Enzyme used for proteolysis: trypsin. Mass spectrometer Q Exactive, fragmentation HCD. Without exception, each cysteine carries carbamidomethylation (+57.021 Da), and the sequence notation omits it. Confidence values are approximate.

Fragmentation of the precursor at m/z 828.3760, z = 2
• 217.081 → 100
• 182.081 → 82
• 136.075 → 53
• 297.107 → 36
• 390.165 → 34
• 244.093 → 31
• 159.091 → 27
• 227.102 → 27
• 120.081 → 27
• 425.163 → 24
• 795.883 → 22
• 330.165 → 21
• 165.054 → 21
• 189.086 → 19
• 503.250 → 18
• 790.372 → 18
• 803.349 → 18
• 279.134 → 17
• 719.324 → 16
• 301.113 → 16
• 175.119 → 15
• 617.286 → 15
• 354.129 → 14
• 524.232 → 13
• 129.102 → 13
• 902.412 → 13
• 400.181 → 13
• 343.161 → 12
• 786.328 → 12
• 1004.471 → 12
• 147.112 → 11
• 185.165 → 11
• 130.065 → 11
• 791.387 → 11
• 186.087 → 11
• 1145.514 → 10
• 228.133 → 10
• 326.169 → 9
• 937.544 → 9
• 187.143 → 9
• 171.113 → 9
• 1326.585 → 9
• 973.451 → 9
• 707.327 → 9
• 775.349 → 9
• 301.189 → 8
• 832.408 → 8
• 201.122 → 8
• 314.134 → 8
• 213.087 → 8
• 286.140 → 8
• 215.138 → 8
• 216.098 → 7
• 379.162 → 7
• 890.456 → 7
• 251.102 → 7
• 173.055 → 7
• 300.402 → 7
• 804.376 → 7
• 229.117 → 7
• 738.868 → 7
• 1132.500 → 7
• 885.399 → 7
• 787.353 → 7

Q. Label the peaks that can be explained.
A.
| m/z | ion |
|---|---|
| 182.081 | y1 |
| 297.107 | y2 |
| 354.129 | y3 |
| 425.163 | y4 |
| 524.232 | y5 |
| 1326.585 | y12 |
| 217.081 | b2 |
| 330.165 | b3 |
| 719.324 | b6 |
| 832.408 | b7 |
| 189.086 | a2 |
| 228.133 | internal VAG |
| 244.093 | internal AGD |
| 286.140 | internal GEV |
| 301.113 | internal NGE |
| 343.161 | internal VAGD |
| 390.165 | internal PEY |
| 400.181 | internal NGEV |
| 503.250 | internal IPEY |
| 136.075 | Y immonium |

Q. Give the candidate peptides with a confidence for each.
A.
1. SEIPEYLNGEVAGDY [near certain]

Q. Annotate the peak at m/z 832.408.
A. The m/z 832.408 peak is b7, meaning the first 7 residues (SEIPEYL), charge 1+.

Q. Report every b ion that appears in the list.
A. b2, b3, b6 and b7.